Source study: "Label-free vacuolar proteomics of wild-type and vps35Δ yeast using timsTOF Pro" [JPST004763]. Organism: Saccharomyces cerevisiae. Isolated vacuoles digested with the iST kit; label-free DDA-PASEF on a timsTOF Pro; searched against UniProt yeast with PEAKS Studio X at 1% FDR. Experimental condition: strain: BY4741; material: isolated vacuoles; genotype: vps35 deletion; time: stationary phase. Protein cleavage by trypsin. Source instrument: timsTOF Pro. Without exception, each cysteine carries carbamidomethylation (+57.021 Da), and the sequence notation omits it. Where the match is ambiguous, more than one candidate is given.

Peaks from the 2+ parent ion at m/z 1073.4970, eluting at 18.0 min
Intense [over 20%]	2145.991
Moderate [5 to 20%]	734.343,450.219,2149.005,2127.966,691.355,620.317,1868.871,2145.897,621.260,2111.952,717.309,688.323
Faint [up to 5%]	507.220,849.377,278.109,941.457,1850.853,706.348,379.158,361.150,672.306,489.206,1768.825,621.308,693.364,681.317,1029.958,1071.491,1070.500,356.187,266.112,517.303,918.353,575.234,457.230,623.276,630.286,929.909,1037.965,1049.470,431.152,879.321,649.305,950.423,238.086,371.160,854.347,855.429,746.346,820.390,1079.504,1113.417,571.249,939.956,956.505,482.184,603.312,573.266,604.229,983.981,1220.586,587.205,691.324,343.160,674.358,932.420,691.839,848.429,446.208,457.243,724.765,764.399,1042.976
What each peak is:
y4 450.22
y6 +GI 620.32
y7 +A 691.36
y9 +SY 941.46
y10 +E 1070.50
y12++ +NL 649.31
y15++ +NID 820.39
y17 +TQ 1868.87
b2 +NY 278.11
b3 +T 379.16
b4 +Q 507.22
b5 +N 621.26
b6 +I 734.34
b7 +D 849.38
y17-H2O 1850.85
b3-H2O 361.15
b4-H2O 489.21
b5-NH3 604.23
b6-NH3 717.31
a6 706.35
p 2145.99
internal NID 343.16
Peptide call: NYTQNIDNLESYAGISTDK
Confidence in the match: confident
Competing matches: none
Modified residues: none
Calculated mass: 2144.9862 Da
Cleavages seen: 11 of 18
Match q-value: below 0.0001
From protein: NAD-dependent histone deacetylase SIR2 (SIR2, P06700)
Position in protein: 341-359
Species: Saccharomyces cerevisiae